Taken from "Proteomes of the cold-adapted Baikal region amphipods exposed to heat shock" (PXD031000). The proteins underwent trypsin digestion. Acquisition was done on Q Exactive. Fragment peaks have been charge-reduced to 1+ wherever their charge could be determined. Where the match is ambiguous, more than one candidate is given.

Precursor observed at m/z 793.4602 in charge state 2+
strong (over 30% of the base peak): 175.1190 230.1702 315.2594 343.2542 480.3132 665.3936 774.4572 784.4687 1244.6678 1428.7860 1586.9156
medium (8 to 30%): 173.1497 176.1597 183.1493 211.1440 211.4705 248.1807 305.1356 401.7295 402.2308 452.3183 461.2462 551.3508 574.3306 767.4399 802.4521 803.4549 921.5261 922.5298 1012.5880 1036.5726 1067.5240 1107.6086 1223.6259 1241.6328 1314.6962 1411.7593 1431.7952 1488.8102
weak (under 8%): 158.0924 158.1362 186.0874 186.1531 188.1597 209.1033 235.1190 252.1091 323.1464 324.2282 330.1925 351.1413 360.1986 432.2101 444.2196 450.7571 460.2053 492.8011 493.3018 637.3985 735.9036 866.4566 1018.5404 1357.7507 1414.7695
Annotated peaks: 158.0924 -> y(1)-NH3; 175.1190 -> y(1); 230.1702 -> cleaved tag; 315.2594 -> a(1); 323.1464 -> int(HAN); 324.2282 -> int(PLL); 343.2542 -> b(1); 360.1986 -> y(3); 444.2196 -> y(4)-NH3; 452.3183 -> a(2); 460.2053 -> int(HANH); 461.2462 -> y(4); 480.3132 -> b(2); 551.3508 -> b(3); 574.3306 -> y(5); 637.3985 -> a(4); 665.3936 -> b(4); 767.4399 -> y(7)-NH3; 774.4572 -> a(5); 784.4687 -> y(7); 802.4521 -> b(5); 921.5261 -> y(8); 1012.5880 -> b(7); 1018.5404 -> y(9)-NH3
Top hit: [+229.1629]-LHANHPLLTGQR
Reliability: near certain, 99%
Monoisotopic mass: 1584.9051 Da
Error: +0.4 ppm
Share of listed intensity explained: 54%
Bond coverage: 9 of 11
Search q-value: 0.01
Neutral mass: 1584.906 Da
Residues the ladder does not order: P6-L7, G10-Q11